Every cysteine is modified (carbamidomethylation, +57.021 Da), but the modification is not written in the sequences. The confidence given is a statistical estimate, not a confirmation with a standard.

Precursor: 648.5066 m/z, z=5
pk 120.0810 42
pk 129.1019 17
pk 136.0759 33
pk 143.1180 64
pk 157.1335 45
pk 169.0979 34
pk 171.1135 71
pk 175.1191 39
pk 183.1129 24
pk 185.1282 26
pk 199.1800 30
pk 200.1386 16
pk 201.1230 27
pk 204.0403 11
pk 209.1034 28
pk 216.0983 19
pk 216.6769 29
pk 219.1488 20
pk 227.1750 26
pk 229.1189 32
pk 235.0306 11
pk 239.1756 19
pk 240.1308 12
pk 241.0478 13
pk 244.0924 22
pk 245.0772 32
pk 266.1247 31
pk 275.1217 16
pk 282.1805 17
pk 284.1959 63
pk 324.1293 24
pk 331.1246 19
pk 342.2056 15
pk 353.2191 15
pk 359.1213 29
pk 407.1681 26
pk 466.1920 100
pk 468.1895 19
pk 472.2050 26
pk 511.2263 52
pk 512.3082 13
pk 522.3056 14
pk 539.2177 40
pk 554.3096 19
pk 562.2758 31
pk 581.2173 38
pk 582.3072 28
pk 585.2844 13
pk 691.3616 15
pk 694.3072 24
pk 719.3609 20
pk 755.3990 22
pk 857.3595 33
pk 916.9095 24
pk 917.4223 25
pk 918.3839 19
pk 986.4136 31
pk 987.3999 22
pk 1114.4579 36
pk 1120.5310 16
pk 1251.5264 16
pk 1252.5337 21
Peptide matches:
1) VAILDENISQDAHPALYHHQEYIDMCR (99%)
Molecular formula: C140H212N40O45S2; Calculated monoisotopic mass: 3237.4972 Da; Backbone bonds with an ion: 13 of 26; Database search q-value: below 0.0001; Protein: Threonine--tRNA ligase (thrS, B4ETK6); Residues: 157-183; Organism: Proteus mirabilis
Peak annotations: 136.0759 [Y immonium], 143.1180 [a2], 171.1135 [b2], 175.1191 [y1], 282.1805 [int PAL], 284.1959 [b3], 324.1293 [int DAH], 331.1246 [int SQD], 342.2056 [int ILD], 359.1213 [int DEN], 466.1920 [y3], 472.2050 [int LDEN], 512.3082 [b5], 581.2173 [y4], 582.3072 [int PALYH], 694.3072 [y5], 719.3609 [int PALYHH], 755.3990 [b7], 857.3595 [y6], 916.9095 [y14(2+)], 986.4136 [y7], 1114.4579 [y8], 1251.5264 [y9], 1252.5337 [y9+i]

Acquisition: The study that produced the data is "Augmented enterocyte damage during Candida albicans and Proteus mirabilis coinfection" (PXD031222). Species in the dataset: Candida albicans and Proteus mirabilis HI4320. Sample details: strain: HI4320; medium: KBM cell culture medium; treatment: none (unconditioned medium); time: 5 h. The protease used was trypsin. The mass spectrometer was Q Exactive HF.